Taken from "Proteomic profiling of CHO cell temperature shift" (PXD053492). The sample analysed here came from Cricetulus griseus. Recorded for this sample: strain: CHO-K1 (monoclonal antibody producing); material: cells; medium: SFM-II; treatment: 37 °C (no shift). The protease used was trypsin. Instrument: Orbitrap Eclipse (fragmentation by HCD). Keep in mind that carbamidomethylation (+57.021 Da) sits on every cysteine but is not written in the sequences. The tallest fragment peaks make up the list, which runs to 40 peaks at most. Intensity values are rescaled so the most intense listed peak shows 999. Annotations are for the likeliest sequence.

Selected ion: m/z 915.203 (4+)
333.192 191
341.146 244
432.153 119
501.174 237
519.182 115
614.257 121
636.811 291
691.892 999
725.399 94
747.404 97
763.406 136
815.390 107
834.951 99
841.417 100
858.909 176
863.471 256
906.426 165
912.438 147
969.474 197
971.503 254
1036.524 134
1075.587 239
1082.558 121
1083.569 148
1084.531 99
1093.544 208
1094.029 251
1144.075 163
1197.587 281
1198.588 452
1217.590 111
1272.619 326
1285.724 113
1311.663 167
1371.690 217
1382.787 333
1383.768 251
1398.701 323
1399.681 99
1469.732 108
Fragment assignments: [(763.41, "y7"), (1075.59, "y10 +PSK"), (1285.72, "y12 +PL"), (1382.79, "y13 +P"), (691.89, "y13^2"), (834.95, "y16^2 +SAQ"), (863.47, "y17^2 +G"), (971.50, "y19^2 +DT"), (1093.54, "y21^2 +DE"), (1144.08, "y22^2 +T"), (1272.62, "b12"), (636.81, "b12^2"), (1371.69, "b13 +V"), (858.91, "b16^2 +TDE"), (747.40, "y14-NH3^2"), (1084.53, "y21-H2O^2"), (1399.68, "y27-H2O^2")]
ID: VGGFPVREDLSDVTDEDTGSAQPPLPSKPSVSAFR
Reliability: 90%
Next best: none
Monoisotopic mass: 3656.7958 Da
Intensity explained: 50%
Cleavages seen: 10 of 34
Residues the ladder does not order: V1-D12, D15-E16, D17-T18, S20-Q22, P24-L25, P26-K28, P29-R35